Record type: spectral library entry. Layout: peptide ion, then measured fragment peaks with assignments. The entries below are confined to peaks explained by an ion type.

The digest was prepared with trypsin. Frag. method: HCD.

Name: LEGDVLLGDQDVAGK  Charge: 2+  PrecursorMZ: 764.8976
129.102|100 y1-H2O
130.086|16 y1-NH3
147.113|29 y1
186.124|13 y2-H2O
204.134|60 y2
215.139|32 a2
243.134|26 b2
275.171|48 y3
415.179|16 b4
486.258|12 a5
514.252|12 b5
789.375|48 y8
902.459|33 y9
1015.544|29 y10
Confidence in the match: very strong, 99%

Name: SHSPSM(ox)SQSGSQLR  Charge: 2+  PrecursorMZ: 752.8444
157.097|2 SP-CO internal
175.119|8 y1
185.092|2 SP internal
197.104|9 a2
207.088|4 b2-H2O
225.098|100 b2
294.120|15 b3-H2O
312.131|54 b3
478.206|2 b5-H2O
560.317|4 y5
565.286|4 y11-CH4SO++
588.275|3 y11-H2O++
597.281|14 y11++
608.802|4 y12-CH4SO++
631.796|3 y12-H2O++
632.296|3 y12-H2O++ isotope
640.800|12 y12++
647.349|7 y6
709.331|6 y13++
720.847|13 precursor-CH4SO++
743.838|16 precursor-H2O++
775.406|6 y7
862.440|13 y8
945.481|2 y9-CH4SO
1009.477|4 y9
1032.505|3 y10-CH4SO
1096.513|5 y10
1129.561|53 y11-CH4SO
1193.560|50 y11
1216.592|29 y12-CH4SO
1280.588|27 y12
Confidence in the match: very strong, 99%

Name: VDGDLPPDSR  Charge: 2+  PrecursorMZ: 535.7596
158.092|16 y1-NH3
175.119|66 y1
187.108|23 a2
215.103|23 b2
262.151|58 y2
286.145|24 y5++
387.149|19 b4
474.230|16 y4
571.284|100 y5
684.369|30 y6
856.419|30 y8
971.445|25 y9
Confidence in the match: very strong, 99%